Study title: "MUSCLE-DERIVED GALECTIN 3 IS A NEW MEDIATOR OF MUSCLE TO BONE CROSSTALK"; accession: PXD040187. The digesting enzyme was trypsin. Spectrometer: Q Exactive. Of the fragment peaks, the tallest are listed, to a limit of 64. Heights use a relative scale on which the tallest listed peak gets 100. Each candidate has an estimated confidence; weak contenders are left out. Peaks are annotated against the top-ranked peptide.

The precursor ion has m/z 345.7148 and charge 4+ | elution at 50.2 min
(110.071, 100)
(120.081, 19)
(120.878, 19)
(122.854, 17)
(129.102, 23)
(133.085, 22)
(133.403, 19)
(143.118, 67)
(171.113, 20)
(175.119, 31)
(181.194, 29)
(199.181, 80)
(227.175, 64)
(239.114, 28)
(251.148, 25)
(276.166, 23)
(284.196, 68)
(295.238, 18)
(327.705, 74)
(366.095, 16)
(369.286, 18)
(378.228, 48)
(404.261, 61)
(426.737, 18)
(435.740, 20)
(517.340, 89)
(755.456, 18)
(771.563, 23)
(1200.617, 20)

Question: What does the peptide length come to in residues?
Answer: Length: 12 residues.

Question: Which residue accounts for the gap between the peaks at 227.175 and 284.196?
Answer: gap=57.021; residue=glycine (G); residue mass=57.021

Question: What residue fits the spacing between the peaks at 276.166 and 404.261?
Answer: A residue mass of 128.095, that of lysine (K), matches the observed gap of 128.095.

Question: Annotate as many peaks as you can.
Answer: 175.119 y1 +R | 276.166 y2 +T | 404.261 y3 +K | 517.340 y4 +L | 327.705 y5++ +H | 755.456 y6 +T | 378.228 y6++ | 435.740 y7++ +D | 227.175 b2 +IL | 284.196 b3 +G | 426.737 y7-H2O++ | 199.181 a2 | 143.118 internal-LG-CO | 171.113 internal-LG | 239.114 internal-TH | 251.148 internal-HL | 110.071 H immonium

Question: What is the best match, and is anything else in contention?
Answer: ILGLLDTHLKTR
Confidence: very strong

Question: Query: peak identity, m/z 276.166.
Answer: That peak, m/z 276.166, is y2: the last 2 residues (TR), charge 1+.